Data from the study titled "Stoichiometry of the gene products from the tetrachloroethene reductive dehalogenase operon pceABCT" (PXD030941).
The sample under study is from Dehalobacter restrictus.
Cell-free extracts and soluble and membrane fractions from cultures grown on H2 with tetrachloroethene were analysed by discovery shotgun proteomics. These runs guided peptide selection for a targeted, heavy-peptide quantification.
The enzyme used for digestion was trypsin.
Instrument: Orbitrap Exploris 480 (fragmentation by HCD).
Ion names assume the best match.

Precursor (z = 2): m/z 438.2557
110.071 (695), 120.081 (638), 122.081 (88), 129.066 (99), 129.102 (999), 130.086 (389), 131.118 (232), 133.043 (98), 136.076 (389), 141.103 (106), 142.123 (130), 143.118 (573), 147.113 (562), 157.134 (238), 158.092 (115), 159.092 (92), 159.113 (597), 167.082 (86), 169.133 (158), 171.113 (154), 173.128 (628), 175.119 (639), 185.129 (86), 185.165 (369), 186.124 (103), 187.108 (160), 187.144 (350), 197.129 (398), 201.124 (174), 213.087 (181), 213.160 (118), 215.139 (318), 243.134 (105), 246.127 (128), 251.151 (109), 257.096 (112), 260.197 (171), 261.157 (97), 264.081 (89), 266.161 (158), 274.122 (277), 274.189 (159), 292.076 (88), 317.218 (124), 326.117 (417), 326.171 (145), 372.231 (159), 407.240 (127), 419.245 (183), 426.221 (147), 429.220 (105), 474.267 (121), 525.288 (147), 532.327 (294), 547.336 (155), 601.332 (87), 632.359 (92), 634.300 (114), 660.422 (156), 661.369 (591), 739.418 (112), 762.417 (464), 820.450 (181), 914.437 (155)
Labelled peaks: [(158.092, "y(1)-NH3"), (175.119, "y(1)"), (187.144, "a(2)"), (197.129, "b(2)-H2O"), (215.139, "b(2)"), (326.171, "b(3)-H2O"), (419.245, "y(3)"), (532.327, "y(4)"), (661.369, "y(5)"), (762.417, "y(6)")]
Best hit: LTELIMR (confidence 75%); else LTEIIMR (confidence 20%)
The sequence fits with Ile and with Leu.
Measured neutral mass: 874.497 Da